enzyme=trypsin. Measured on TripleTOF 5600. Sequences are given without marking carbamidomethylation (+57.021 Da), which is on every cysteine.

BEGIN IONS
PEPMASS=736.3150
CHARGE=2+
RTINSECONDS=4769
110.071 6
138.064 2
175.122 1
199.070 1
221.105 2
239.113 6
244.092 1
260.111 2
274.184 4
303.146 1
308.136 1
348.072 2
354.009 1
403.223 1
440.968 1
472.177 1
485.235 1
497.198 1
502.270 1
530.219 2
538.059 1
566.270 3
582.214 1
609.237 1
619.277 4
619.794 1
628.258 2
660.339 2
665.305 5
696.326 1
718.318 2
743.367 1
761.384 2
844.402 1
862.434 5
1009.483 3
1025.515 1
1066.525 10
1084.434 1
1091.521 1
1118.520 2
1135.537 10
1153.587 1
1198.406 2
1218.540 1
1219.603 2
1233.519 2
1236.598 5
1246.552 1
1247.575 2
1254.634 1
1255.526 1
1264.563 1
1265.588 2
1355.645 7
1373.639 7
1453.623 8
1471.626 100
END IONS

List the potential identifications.
HTS[+79.9663]GFTTQEEVR
Probability correct: 0.99

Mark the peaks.
- 110.071: imm H
- 175.122: y1
- 221.105: b2-H2O
- 239.113: b2
- 274.184: y2
- 308.136: b3-H3PO4
- 403.223: y3
- 660.339: y5
- 743.367: y6-H2O
- 761.384: y6
- 844.402: y7-H2O
- 862.434: y7
- 1009.483: y8
- 1066.525: y9
- 1135.537: y10-H3PO4
- 1233.519: y10
- 1236.598: y11-H3PO4
- 1471.626: precursor

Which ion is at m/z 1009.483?
The annotation at m/z 1009.483 is y8, which stands for the last 8 residues (FTTQEEVR), charge 1+.

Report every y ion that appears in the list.
y1, y2, y3, y5, y6, y7, y8, y9 and y10.

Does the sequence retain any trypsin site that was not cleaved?
Count: 0.

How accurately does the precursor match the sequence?
By calculation the m/z is 736.3143, which means an error of +1.0 ppm.